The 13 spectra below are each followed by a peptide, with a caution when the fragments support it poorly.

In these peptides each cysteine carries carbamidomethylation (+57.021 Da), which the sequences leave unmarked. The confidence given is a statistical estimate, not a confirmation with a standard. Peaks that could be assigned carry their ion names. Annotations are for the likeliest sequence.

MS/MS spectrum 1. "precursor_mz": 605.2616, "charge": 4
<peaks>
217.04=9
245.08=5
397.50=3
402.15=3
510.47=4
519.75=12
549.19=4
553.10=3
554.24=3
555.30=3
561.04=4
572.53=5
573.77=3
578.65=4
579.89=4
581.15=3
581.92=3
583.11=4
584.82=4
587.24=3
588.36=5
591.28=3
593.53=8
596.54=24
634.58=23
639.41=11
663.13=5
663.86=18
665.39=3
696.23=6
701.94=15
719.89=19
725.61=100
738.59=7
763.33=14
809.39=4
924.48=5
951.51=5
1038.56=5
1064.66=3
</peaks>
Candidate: no peptide assigned

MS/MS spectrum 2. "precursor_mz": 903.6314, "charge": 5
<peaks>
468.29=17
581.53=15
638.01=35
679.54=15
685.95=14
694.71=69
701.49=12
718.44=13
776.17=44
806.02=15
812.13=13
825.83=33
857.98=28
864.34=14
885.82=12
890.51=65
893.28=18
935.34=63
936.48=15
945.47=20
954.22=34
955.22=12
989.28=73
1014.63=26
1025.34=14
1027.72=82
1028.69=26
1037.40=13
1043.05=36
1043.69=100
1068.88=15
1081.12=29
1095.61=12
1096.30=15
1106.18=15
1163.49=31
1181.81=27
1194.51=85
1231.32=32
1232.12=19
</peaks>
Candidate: no confident match

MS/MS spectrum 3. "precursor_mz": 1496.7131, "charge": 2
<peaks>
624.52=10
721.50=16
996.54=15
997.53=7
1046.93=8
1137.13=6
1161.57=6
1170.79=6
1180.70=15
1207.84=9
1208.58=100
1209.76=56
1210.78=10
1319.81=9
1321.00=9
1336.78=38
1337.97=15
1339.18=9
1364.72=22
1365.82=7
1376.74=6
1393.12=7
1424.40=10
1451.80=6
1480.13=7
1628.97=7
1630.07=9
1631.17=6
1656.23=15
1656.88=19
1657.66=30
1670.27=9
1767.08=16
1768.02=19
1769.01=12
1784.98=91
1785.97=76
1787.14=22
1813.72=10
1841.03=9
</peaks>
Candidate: unknown

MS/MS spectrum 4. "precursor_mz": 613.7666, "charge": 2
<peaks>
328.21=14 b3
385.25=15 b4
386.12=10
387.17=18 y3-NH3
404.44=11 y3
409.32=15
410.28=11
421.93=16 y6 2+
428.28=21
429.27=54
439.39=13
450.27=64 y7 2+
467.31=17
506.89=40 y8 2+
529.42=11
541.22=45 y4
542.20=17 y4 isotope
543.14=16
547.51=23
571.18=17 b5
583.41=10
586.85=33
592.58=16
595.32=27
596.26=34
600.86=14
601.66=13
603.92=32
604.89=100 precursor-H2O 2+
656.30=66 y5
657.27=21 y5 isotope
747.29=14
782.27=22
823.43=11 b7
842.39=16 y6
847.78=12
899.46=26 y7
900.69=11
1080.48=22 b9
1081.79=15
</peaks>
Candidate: [Ammonia-loss]-CALGWDHQEK
Certainty: 0.99
Precursor error: +0.0 ppm | Source protein: Src substrate cortactin (Cttn, Q60598) | Location: 246-255

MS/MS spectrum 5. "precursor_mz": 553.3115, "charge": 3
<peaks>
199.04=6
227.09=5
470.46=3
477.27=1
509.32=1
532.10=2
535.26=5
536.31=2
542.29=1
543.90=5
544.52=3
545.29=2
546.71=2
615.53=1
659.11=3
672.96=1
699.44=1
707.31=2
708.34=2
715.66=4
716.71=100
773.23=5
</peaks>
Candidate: unidentified

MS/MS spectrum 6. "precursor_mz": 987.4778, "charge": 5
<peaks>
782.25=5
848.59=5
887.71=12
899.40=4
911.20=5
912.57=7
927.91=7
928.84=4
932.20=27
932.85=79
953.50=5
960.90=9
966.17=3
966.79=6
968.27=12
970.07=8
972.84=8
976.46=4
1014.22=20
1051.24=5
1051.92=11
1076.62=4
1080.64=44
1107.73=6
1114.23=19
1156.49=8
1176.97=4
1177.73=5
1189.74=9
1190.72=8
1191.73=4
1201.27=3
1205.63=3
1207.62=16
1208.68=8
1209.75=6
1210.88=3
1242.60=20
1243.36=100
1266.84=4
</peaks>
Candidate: not identified

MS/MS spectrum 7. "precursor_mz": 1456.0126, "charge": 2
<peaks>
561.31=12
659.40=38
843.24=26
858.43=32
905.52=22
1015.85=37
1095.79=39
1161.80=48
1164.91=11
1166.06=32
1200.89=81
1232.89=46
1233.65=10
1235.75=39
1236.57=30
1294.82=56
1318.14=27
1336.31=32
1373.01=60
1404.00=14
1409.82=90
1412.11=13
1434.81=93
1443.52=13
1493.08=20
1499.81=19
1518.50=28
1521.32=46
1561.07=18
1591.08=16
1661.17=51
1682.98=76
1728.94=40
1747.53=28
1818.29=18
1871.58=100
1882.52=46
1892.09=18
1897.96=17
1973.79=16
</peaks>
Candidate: no reliable match

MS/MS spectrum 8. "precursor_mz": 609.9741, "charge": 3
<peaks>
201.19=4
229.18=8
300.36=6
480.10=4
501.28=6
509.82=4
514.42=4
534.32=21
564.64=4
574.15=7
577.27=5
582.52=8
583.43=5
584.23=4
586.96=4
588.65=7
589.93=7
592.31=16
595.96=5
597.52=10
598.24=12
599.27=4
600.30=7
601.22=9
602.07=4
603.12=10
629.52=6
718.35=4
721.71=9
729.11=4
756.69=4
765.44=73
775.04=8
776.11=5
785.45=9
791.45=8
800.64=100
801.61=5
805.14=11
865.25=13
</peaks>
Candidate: unidentified

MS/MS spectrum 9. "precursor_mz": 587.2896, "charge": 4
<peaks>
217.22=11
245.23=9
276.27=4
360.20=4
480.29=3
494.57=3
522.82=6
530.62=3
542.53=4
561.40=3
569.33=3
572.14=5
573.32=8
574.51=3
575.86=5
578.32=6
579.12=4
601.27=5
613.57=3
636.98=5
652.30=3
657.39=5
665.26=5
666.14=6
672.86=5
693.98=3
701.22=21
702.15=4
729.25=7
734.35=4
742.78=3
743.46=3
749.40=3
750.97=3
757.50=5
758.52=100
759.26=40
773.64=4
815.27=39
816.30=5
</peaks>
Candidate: unassigned

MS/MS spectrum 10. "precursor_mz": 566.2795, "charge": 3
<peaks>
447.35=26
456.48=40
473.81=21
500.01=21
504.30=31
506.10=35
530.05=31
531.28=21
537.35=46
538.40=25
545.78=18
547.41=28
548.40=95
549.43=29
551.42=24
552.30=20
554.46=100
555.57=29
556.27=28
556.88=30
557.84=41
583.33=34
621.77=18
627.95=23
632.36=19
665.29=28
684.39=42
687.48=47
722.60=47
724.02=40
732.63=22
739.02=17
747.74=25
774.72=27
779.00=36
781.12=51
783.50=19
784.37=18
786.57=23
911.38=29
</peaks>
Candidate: no peptide assigned

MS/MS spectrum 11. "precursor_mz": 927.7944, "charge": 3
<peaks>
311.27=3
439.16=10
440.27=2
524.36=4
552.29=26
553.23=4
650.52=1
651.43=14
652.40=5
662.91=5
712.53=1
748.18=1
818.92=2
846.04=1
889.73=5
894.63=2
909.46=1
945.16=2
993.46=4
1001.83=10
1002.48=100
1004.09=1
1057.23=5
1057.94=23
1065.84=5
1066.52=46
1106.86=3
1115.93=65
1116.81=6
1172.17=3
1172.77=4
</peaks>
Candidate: unknown

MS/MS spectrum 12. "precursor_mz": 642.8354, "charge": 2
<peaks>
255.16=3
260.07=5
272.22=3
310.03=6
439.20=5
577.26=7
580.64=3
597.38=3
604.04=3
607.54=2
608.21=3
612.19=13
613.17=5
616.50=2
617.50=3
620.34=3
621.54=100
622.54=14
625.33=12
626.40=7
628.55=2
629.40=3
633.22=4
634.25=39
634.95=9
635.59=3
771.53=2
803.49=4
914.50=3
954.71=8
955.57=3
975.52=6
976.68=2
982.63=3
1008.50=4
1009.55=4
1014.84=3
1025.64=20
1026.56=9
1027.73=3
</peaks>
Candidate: no peptide assigned

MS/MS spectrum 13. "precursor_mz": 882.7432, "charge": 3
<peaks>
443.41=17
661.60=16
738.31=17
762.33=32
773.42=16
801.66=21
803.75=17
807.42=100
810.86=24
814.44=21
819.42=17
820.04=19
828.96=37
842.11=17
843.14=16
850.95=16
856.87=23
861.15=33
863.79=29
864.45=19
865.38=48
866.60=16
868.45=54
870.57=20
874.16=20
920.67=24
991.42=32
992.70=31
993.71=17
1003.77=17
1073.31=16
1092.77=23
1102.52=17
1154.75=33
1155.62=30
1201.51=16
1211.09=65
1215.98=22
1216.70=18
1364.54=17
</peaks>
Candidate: none found

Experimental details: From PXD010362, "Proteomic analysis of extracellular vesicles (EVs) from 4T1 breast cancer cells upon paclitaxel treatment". Organism of origin: Mus musculus. Measured on LTQ Orbitrap Elite. The fragment scans are low resolution (about ±0.5 m/z).